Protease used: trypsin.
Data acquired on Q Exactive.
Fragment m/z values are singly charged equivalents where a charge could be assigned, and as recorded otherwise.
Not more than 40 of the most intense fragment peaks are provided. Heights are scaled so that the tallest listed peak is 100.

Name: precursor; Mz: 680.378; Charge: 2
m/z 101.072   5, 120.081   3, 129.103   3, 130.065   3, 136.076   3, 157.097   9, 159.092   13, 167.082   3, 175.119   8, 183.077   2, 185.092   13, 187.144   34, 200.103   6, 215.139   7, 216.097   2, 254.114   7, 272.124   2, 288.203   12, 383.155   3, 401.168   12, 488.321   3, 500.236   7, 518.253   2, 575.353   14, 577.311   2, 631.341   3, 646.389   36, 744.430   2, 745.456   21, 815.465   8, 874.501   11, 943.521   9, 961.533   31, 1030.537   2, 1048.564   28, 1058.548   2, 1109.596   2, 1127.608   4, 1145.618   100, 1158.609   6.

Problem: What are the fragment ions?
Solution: {"175.119": "y1", "288.203": "y2", "488.321": "y4", "575.353": "y5", "646.389": "y6", "745.456": "y7", "874.501": "y8", "961.533": "y9", "1048.564": "y10", "1145.618": "y11", "215.139": "b2", "943.521": "y9-H2O", "1127.608": "y11-H2O", "187.144": "a2", "157.097": "internal-PS-CO", "167.082": "internal-PS-H2O", "185.092": "internal-PS", "254.114": "internal-PSS-H2O", "272.124": "internal-PSS", "401.168": "internal-PSSE", "500.236": "internal-PSSEV"}

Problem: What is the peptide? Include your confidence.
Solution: TLPSSEVASTVLR
Conf.: high

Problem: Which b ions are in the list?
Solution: b2.

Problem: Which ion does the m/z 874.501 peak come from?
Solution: Ion: y8. m/z: 874.501. Corresponds to the last 8 residues (EVASTVLR), charge 1+.